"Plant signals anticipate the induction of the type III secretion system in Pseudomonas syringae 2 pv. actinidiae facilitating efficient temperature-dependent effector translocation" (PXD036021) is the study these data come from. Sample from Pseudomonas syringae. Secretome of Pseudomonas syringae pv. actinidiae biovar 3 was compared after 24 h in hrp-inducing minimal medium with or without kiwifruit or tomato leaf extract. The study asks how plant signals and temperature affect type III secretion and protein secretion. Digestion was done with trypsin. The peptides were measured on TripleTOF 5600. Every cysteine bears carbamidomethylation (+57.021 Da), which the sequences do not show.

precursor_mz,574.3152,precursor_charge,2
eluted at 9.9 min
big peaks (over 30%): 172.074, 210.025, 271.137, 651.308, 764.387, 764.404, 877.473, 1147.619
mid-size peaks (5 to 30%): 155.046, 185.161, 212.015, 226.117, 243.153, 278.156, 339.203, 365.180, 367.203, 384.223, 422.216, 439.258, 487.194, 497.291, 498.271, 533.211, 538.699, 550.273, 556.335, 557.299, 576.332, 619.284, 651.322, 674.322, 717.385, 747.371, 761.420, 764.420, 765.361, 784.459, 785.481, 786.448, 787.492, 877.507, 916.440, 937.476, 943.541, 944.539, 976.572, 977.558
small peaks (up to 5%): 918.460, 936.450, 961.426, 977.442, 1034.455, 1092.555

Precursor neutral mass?
By the relation M = (m/z − 1.00728) × 2, M is 1146.616 Da.

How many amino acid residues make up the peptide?
Number of residues: 11.

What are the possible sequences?
  GNVIITQGSMK | 0.99

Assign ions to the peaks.
mz,ion
278.156,y(2)
365.180,y(3)
550.273,y(5)
651.308,y(6)
764.404,y(7)
877.473,y(8)
172.074,b(2)
271.137,b(3)
384.223,b(4)
747.371,y(7)-17
155.046,b(2)-17
367.203,b(4)-17
1147.619,p

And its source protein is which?
Lipopolysaccharide export system protein LptA (lptA, A0AAW4DVC2), residues 53 to 63.